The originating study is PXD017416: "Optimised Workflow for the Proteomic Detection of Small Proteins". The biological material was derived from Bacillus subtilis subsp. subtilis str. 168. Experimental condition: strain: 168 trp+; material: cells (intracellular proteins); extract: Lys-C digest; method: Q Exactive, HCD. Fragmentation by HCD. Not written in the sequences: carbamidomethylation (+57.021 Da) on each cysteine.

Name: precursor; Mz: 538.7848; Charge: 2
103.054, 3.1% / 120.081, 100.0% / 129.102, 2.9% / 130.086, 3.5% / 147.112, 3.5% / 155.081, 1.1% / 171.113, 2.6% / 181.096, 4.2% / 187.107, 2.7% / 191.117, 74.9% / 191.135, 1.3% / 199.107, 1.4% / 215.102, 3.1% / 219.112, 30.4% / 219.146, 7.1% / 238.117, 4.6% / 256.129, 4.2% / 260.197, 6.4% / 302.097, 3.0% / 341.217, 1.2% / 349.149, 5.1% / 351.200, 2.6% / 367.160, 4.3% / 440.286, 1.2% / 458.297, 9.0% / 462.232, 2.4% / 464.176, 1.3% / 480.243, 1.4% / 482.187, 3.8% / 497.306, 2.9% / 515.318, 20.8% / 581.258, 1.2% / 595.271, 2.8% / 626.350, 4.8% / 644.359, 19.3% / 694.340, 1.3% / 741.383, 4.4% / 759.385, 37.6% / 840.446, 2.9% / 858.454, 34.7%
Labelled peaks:
imm. F 120.081
a2+ 191.117
y7+ 759.385
y8+ 858.454
b2+ 219.112
y5+ 515.318
y6+ 644.359
y4+ 458.297
y2+ 260.197
y6-H2O+ 626.350
int. GPT-H2O 238.117
int. PT-H2O 181.096
int. GPT 256.129
y1+ 147.112
y1-NH3+ 130.086
int. VD 215.102
int. DEG 302.097
y5-H2O+ 497.306
y1-H2O+ 129.102
y8-H2O+ 840.446
int. VD-CO 187.107
int. PT-CO 171.113
int. PT 199.107
y4-H2O+ 440.286
int. GP 155.081
Suggested sequence: AFVDEGPTLK (99%)
Calculated monoisotopic mass: 1075.5550 Da | Precursor error: +0.1 ppm | Explained intensity: 90% | Bonds covered: 7 of 9 | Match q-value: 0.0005 | Protein match: Large ribosomal subunit protein uL22 (rplV, P42060) | Protein positions: 74-83 | Measured neutral mass: 1075.555 Da | Cleavage: one end was not made by the enzyme | Stretches of unproven order: A1-F2, P7-T8